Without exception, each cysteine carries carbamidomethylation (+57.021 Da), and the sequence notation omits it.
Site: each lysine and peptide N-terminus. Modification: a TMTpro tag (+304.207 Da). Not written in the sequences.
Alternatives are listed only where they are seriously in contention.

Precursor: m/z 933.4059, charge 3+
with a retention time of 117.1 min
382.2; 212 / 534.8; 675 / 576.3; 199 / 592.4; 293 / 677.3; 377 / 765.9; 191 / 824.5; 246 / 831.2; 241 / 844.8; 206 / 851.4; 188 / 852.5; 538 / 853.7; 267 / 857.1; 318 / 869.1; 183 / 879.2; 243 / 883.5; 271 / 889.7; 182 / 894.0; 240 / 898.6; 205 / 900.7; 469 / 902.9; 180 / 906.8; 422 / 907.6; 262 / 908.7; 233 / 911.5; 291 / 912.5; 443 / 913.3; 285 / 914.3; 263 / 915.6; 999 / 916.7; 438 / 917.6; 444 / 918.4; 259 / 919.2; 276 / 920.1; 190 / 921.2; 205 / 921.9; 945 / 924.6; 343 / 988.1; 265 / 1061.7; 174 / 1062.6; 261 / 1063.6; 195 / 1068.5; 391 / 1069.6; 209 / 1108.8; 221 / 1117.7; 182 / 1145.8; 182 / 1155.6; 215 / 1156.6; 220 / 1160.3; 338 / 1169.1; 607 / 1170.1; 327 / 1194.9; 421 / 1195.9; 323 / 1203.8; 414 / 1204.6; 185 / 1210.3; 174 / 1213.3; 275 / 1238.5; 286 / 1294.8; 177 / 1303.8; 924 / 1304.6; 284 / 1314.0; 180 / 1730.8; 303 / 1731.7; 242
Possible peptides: {"GVDFESSEDDDDDPFM(+15.99)NTSSLR": "90%"}
Modifications: oxidation on M16
Chemical formula: C109[13C]7H173N27[15N]2O49S
Backbone bonds with an ion: 8 of 21
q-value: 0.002
Protein match: Double-strand break repair protein MRE11 (MRE11, P49959)
Position in protein: 683-704
Protein's organism: Homo sapiens
Residues the ladder does not order: G1-D3, F4-E5, S6-E8, P14-F15, N17-T18, S19-R22
Explained peaks: 677.3 y6; 824.5 y7; 1068.5 y9; 534.8 y9 2+; 592.4 y10 2+; 576.3 b3; 852.5 b5; 1155.6 b8; 1730.8 b13; 988.1 b15 2+; 1061.7 b16 2+; 1169.1 b18 2+; 1210.3 y21-H2O 2+; 857.1 b13-H2O 2+; 1160.3 b18-H2O 2+; 1203.8 b19-H2O 2+; 1303.8 b21-H2O 2+; 911.5 a6; 853.7 b5 isotope; 1069.6 y9 isotope; 1731.7 b13 isotope

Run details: The sample analysed here came from Homo sapiens. Conditions of this sample: strain: HEK293A; material: cells; extract: streptavidin pulldown of biotinylated proteins; multiplexed conditions: Galphaq(Q209L)-TurboID, Galphaq(wild type)-TurboID, TurboID-CaaX control. Digestion of the proteins employed trypsin. Fragmentation was carried out by CID, with Orbitrap Fusion as the instrument. Fragment masses are of low resolution, good to about 0.5 m/z.